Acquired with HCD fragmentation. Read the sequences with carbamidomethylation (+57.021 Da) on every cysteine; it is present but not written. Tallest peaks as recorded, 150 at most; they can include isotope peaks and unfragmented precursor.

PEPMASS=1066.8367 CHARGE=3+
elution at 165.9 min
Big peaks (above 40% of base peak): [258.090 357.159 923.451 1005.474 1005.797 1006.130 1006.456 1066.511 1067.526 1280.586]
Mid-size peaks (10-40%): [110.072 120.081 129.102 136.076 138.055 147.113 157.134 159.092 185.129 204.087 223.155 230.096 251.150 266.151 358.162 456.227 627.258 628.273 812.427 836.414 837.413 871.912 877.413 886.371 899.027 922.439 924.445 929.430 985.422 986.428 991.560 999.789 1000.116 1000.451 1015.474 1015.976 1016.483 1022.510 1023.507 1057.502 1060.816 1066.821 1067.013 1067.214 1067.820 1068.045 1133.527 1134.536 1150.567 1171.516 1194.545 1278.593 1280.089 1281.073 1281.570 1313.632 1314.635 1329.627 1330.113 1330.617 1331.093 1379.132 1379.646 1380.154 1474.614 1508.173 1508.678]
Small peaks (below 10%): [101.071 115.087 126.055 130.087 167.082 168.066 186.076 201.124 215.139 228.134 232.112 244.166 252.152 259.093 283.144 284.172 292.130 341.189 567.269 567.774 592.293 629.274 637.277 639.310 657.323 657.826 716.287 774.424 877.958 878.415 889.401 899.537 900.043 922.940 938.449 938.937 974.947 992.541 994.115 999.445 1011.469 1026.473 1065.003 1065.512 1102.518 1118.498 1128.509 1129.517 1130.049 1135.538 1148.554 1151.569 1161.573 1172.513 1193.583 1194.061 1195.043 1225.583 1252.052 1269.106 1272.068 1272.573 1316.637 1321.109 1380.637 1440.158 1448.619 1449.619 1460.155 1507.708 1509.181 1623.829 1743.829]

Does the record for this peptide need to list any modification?
No, nothing to report.

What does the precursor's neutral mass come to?
It comes to 3197.488 Da, via (m/z − 1.00728) × 3.

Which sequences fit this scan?
AIPCVVGDEEVWTSDVQYQVSPFNHGHK
P(correct): 0.99

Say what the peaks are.
147.113 is y1, 284.172 is y2, 341.189 is y3, 592.293 is y5, 836.414 is y7, 923.451 is y8, 1022.510 is y9, 1150.567 is y10, 1313.632 is y11, 657.323 is y11++, 871.912 is y15++, 922.439 is y16++, 1015.474 is y17++, 1065.003 is y18++, 1129.517 is y19++, 1194.061 is y20++, 1280.089 is y22++, 1329.627 is y23++, 1379.132 is y24++, 1507.708 is y26++, 185.129 is b2, 129.102 is y1-H2O, 130.087 is y1-NH3, 1005.474 is y9-NH3, 1133.527 is y10-NH3, 567.269 is y10-NH3++, 1321.109 is y23-NH3++, 157.134 is a2, 1060.816 is precursor-H2O+++, 357.159 is int. PCV, 358.162 is int. EEV, 456.227 is int. PCVV, 628.273 is int. PCVVGD, 101.071 is immonium Q, 110.072 is immonium H, 120.081 is immonium F, 136.076 is immonium Y, 159.092 is immonium W, 567.774 is y10-NH3++ isotope, 629.274 is int. PCVVGD isotope, 657.826 is y11++ isotope, 837.413 is y7 isotope, 922.940 is y16++ isotope, 1015.976 is y17++ isotope, 1016.483 is y17++ 2nd isotope, 1023.507 is y9 isotope, 1065.512 is y18++ isotope, 1134.536 is y10-NH3 isotope, 1135.538 is y10-NH3 2nd isotope, 1151.569 is y10 isotope, 1280.586 is y22++ isotope, 1314.635 is y11 isotope, 1379.646 is y24++ isotope, 1380.154 is y24++ 2nd isotope

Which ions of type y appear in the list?
y1, y2, y3, y5, y7, y8, y9, y10, y11, y15, y16, y17, y18, y19, y20, y22, y23, y24 and y26.